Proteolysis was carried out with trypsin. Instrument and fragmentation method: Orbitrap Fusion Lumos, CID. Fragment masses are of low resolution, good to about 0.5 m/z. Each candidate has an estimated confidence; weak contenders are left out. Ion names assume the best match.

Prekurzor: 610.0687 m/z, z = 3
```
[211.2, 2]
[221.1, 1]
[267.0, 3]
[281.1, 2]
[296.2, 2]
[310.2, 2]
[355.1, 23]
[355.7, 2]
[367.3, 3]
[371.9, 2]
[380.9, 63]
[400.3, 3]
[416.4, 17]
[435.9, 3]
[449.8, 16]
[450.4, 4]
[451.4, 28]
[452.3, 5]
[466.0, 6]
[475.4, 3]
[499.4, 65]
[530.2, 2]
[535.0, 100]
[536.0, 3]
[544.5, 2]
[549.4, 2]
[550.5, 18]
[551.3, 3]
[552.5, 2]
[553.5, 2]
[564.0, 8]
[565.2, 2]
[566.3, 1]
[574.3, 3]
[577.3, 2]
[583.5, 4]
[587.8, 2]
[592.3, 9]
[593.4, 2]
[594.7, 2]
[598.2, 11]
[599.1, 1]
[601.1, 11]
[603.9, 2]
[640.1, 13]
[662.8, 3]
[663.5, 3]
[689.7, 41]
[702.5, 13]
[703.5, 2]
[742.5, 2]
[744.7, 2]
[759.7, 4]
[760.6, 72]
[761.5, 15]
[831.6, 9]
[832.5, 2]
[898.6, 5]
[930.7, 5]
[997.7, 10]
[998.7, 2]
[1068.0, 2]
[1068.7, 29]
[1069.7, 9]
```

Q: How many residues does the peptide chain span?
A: 12 residues long.

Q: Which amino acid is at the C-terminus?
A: Lysine, symbol K.

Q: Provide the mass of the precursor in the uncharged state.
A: 1827.184 Da, where the mass equals 3 times (m/z − 1.00728).

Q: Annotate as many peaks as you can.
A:
  380.9 y4++
  416.4 y5++
  449.8 b6++
  451.4 y1
  452.3 y1 M+1
  466.0 y6++
  475.4 b2
  499.4 b7++
  535.0 b8++
  550.5 y2
  551.3 y2 M+1
  564.0 y8++
  583.5 b9++
  640.1 b10++
  663.5 y3
  689.7 b11++
  702.5 b4
  703.5 b4 M+1
  760.6 y4
  761.5 y4 M+1
  831.6 y5
  832.5 y5 M+1
  898.6 b6
  930.7 y6
  997.7 b7
  998.7 b7 M+1
  1068.7 b8
  1069.7 b8 M+1

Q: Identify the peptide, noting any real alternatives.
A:
  [TMTpro]-AVVQPVVAPIVK[TMTpro] (99%)

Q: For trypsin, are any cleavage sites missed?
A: No site was missed.

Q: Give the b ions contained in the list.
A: b2, b4, b6, b7, b8, b9, b10 and b11.